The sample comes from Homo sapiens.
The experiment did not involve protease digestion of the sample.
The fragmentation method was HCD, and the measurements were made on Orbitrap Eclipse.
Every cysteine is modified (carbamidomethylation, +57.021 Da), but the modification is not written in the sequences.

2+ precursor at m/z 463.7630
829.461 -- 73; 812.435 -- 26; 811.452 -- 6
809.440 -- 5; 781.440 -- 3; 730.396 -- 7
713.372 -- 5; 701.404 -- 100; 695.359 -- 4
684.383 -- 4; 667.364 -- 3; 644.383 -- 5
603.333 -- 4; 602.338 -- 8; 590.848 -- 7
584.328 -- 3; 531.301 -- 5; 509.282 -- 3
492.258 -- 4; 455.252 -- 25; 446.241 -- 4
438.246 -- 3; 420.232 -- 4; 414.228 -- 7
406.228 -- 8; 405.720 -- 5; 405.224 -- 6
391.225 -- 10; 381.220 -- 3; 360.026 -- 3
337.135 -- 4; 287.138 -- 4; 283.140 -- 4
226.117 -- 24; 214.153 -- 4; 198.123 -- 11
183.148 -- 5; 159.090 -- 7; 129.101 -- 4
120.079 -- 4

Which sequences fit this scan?
PQGIRAWV
Probability: 99%

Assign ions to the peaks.
y4	531.301
y5	644.383
y6	701.404
y7	829.461
b2	226.117
b3	283.140
b7	809.440
b7²⁺	405.224
y6-NH3	684.383
y7-NH3	812.435
a2	198.123
a7	781.440
precursor-NH3²⁺	455.252
imm W	159.090

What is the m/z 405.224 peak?
m/z 405.224 is due to b7²⁺, that is, the first 7 residues (PQGIRAW), charge 2+.

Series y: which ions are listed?
y4, y5, y6 and y7.